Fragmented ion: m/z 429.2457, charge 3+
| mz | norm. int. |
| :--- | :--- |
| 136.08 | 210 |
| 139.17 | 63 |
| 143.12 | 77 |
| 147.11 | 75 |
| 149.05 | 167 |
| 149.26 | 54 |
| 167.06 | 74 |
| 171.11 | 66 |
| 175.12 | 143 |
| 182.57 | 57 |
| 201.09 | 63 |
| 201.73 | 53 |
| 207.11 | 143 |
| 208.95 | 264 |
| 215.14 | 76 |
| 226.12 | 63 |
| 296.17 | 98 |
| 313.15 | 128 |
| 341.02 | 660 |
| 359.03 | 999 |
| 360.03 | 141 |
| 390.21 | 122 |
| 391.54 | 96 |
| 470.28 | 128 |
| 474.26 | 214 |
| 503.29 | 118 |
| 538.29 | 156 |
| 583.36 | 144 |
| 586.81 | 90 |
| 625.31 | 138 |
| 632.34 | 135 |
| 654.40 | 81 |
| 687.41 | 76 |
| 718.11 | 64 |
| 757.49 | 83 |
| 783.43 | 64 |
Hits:
* LRAEIAEIQSR (near certain, 99%)
Molecular formula: C54H96N18O18
Calculated mass: 1284.7150 Da
Error: +0.2 ppm
Backbone bonds with an ion: 7 of 10
Species: Mus musculus
Observed mass: 1284.715 Da
Order not shown by the fragments: R2-E4, Q9-S10
Ion assignments: y1 = 175.12 | y3 = 390.21 | y4 = 503.29 | y5 = 632.34 | y10++ = 586.81 | b4 = 470.28 | b5 = 583.36 | b6 = 654.40 | b7 = 783.43

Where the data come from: Organism(s): Mus musculus. Proteolytic enzyme: trypsin. Fragmentation by HCD; spectra measured on Orbitrap Exploris 480.